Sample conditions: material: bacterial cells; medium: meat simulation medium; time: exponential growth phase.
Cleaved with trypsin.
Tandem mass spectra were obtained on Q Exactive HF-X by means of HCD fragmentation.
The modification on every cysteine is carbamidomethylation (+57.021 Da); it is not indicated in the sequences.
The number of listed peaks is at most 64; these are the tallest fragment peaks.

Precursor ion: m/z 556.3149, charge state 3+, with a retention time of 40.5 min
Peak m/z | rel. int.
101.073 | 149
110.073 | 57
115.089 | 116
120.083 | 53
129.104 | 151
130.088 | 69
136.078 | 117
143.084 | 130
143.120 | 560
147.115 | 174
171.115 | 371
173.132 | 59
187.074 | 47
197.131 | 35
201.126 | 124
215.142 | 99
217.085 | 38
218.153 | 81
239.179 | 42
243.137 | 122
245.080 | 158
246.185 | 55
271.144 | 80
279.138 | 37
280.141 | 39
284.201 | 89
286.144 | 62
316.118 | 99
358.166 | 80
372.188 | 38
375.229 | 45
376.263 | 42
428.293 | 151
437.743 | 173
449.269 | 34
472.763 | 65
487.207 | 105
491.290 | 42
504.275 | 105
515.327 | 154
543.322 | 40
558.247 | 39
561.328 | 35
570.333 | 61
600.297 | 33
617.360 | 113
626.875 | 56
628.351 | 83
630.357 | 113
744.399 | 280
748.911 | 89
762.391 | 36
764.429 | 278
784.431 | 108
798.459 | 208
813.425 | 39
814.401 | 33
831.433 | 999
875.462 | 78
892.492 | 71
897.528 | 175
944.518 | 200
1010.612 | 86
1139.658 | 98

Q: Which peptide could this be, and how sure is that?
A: VADEIEIVGIHDTKK
Conf.: 99%
Competing matches: none

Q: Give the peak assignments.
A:
110.073 → imm H
129.104 → y1-H2O+
130.088 → y1-NH3+
143.120 → a2+
147.115 → y1+
171.115 → b2+
286.144 → b3+
316.118 → internal ADE
358.166 → internal DEI
376.263 → y3+
449.269 → y8++
487.207 → internal DEIE
491.290 → y4+
561.328 → y10-H2O++
570.333 → y10++
626.875 → y11++
628.351 → y5+
748.911 → y13++
784.431 → y14++
798.459 → y7+
897.528 → y8+
1010.612 → y9+
1139.658 → y10+

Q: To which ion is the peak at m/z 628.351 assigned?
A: It is y5+ at m/z 628.351: the last 5 residues (HDTKK), charge 1+.

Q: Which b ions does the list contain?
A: b2 and b3.